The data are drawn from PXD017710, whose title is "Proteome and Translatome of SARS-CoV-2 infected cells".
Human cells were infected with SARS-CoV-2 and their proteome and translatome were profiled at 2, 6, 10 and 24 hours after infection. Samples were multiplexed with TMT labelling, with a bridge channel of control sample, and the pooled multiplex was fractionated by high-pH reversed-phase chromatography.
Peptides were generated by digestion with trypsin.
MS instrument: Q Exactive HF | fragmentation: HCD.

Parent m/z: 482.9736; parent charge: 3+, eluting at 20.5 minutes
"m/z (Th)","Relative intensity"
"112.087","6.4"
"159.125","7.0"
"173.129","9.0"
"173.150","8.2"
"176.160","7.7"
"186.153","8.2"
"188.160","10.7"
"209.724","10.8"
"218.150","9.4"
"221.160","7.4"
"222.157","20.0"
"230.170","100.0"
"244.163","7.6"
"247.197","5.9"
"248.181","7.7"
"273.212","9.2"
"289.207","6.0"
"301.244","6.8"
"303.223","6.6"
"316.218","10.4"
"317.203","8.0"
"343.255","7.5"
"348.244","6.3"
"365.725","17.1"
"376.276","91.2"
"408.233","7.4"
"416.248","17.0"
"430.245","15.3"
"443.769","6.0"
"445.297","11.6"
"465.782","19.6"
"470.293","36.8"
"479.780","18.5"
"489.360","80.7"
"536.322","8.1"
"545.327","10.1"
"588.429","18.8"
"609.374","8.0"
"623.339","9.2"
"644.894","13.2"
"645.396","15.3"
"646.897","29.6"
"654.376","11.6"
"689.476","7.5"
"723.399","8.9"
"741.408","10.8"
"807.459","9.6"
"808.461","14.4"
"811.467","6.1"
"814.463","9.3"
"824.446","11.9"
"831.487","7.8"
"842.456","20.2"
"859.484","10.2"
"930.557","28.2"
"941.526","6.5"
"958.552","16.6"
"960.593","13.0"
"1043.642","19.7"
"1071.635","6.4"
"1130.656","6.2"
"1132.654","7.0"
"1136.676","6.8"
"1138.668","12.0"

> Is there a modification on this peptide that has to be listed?
Yes, modified as follows: a TMT 6/10/11-plex tag on the N-terminus and a TMT 6/10/11-plex tag on K9.

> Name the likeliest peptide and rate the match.
  (+229.16)-TRPSSTVIK(+229.16) (confidence 99%)

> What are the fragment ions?
intact tag 230.170, y1 376.276, y2 489.360, b2-NH3 470.293, a7 930.557, b6-NH3 842.456, a8 1043.642, y3 588.429, b7 2+ 479.780, b7 958.552, b6 2+ 430.245, y7 960.593, b4-NH3 654.376, b5-NH3 741.408, b6 859.484, b8 2+ 536.322, a6 831.487, b2 2+ 244.163, y4 689.476, a1 303.223, b7-NH3 941.526, b8 1071.635, imm. R-NH3 112.087

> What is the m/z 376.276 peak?
m/z 376.276 is labelled y1, which refers to the last residue (K), charge 1+.

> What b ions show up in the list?
b2, b6, b7 and b8.

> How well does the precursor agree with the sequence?
The computed m/z is 482.9730; the error is therefore +1.3 ppm.

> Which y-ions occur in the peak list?
y1, y2, y3, y4 and y7.